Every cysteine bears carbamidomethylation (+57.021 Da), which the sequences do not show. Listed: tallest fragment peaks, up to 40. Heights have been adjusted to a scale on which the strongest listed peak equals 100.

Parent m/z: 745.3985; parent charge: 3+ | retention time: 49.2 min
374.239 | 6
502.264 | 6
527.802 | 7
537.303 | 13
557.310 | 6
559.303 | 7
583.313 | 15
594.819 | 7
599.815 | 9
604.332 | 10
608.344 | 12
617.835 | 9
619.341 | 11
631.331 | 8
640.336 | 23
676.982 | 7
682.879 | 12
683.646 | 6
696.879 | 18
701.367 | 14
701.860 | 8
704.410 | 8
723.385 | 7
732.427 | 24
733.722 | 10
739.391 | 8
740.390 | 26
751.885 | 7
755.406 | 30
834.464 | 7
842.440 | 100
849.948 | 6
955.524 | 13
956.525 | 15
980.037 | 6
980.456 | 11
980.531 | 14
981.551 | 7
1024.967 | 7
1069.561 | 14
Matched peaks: 374.239: y(3) +INK, 537.303: y(4) +Y, 608.344: y(5) +A, 755.406: y(6) +F, 842.440: y(7) +S, 955.524: y(8) +L, 1069.561: y(9) +N, 701.367: y(12)^2 +FGQ, 751.885: y(13)^2 +T, 619.341: b(5), 732.427: b(6) +L, 583.313: b(10)^2, 640.336: b(11)^2 +N, 696.879: b(12)^2 +L, 740.390: b(13)^2 +S, 502.264: b(4)-H2O, 631.331: b(11)-H2O^2, 739.391: precursor-H2O^3, 956.525: y(8) iso1
Ranking:
* LYKDVLTFGQNLSFAYINK, 99%
Monoisotopic mass: 2233.1783 Da; Share of listed intensity explained: 68%; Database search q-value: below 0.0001; Observed mass: 2233.174 Da

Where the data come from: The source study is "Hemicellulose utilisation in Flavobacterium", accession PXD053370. Biological source: Flavobacterium sp. F52. Recorded for this sample: strain: DSM2064 (UW101); material: whole cells; medium: minimal A medium with xyloglucan. The enzyme used for digestion was trypsin. Instrument | Orbitrap Fusion.